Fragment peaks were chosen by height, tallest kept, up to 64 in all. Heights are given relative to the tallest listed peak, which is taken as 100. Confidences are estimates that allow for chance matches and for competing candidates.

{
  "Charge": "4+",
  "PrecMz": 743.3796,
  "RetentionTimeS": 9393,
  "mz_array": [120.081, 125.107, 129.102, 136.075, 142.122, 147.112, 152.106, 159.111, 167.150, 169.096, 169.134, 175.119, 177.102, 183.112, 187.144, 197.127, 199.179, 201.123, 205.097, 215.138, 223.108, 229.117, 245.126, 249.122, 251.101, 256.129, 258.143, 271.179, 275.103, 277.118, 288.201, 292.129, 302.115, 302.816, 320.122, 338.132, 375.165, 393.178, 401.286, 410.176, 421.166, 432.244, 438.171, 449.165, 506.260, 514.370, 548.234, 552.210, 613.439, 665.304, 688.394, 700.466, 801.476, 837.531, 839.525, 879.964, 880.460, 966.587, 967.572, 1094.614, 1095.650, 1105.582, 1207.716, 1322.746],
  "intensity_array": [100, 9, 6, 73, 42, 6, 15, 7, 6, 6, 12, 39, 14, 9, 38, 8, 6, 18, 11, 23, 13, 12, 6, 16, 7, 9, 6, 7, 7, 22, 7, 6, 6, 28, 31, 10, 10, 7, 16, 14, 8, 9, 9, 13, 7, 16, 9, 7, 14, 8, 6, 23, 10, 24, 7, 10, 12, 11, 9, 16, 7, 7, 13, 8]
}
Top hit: LTNGFEVSSYIGGEGHN(deam)LQEHSVILIR
Posterior probability: 60%
Other contenders: LTN(deam)GFEVSSYIGGEGHNLQEHSVILIR - 40%
The fragments leave the site open.
Protein's organism: Proteus mirabilis
Observed mass: 2969.489 Da
Matched peaks (top candidate):
mz,ion
120.08,imm. F
136.08,imm. Y
175.12,y1
177.10,internal-GF-28
187.14,a2
197.13,b2-18
201.12,internal-EV-28
205.10,internal-GF
215.14,b2
223.11,internal-SY-28
229.12,internal-EV
249.12,internal-FE-28
251.10,internal-SY
271.18,y2-17
277.12,internal-FE
288.20,y2
320.12,internal-SSY-18
338.13,internal-SSY
401.29,y3
514.37,y4
613.44,y5
700.47,y6
837.53,y7
880.46,y16^2
966.59,y8
1094.61,y9
1207.72,y10
1322.75,y11

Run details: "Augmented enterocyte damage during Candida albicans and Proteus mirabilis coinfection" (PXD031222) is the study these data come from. The study's record names Candida albicans and Proteus mirabilis HI4320. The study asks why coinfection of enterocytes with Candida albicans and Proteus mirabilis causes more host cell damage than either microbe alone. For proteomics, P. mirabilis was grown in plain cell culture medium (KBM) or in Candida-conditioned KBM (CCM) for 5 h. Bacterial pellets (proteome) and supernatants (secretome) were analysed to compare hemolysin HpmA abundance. Pellets were bead-beaten in SDS lysis buffer; supernatants were concentrated on C4 SPE. Proteins were reduced, alkylated, acetone-precipitated and digested with trypsin/LysC. Nano-LC on a 50 cm C18 column, positive ESI, Q Exactive HF data-dependent Top15 HCD, label-free. Experimental condition: strain: HI4320; medium: KBM cell culture medium; treatment: none (unconditioned medium); time: 5 h. The digest was prepared with trypsin. Acquired on Q Exactive HF.